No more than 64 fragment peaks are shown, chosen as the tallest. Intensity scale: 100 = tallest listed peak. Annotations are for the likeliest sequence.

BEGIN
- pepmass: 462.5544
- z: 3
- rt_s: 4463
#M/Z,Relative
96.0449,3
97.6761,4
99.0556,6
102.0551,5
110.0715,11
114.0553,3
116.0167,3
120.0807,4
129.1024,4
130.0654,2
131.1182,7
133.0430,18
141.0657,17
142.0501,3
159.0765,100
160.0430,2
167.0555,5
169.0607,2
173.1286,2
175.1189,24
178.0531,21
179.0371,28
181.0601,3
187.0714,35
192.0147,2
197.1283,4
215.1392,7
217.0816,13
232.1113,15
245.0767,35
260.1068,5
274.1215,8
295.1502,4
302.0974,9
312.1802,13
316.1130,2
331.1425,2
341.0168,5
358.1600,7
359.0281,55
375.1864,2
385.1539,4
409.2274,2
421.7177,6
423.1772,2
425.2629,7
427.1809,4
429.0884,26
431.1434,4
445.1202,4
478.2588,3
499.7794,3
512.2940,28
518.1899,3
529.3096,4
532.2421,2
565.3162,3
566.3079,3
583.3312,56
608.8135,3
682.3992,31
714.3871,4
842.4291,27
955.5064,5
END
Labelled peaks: 175.1189 is y1+ | 312.1802 is y2+ | 425.2629 is y3+ | 512.2940 is y4+ | 583.3312 is y5+ | 682.3992 is y6+ | 842.4291 is y7+ | 421.7177 is y7++ | 955.5064 is y8+ | 478.2588 is y8++ | 187.0714 is b2+ | 302.0974 is b3+ | 431.1434 is b4+ | 295.1502 is y2-NH3+ | 565.3162 is y5-H2O+ | 566.3079 is y5-NH3+ | 169.0607 is b2-H2O+ | 159.0765 is a2+ | 217.0816 is int. DE-CO | 232.1113 is int. C(+57.02)V-CO | 245.0767 is int. DE | 260.1068 is int. C(+57.02)V | 274.1215 is int. LC(+57.02) | 316.1130 is int. ADE | 331.1425 is int. C(+57.02)VA | 358.1600 is int. DEL | 518.1899 is int. DELC(+57.02) | 102.0551 is imm(E) | 110.0715 is imm(H) | 133.0430 is imm(C(cam))
Peptide candidates:
#1 DADELC(+57.02)VASIHR, almost certain
Modified residues: carbamidomethylation on C6
Formula: C56H92N18O21S
Mass error: +0.6 ppm
Backbone bonds with an ion: 10 of 11
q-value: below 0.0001
Source protein: Uncharacterized protein (LtaPh_1503300, A0A640KHI2)
Taxon: Leishmania tarentolae
Residues the ladder does not order: D1-A2

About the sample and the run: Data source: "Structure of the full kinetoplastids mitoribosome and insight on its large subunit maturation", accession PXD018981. Organisms in this study: Leishmania tarentolae and Trypanosoma cruzi cruzi. Proteolytic enzyme: trypsin. Mass spectrometer: Q Exactive. Fragmentation method: HCD.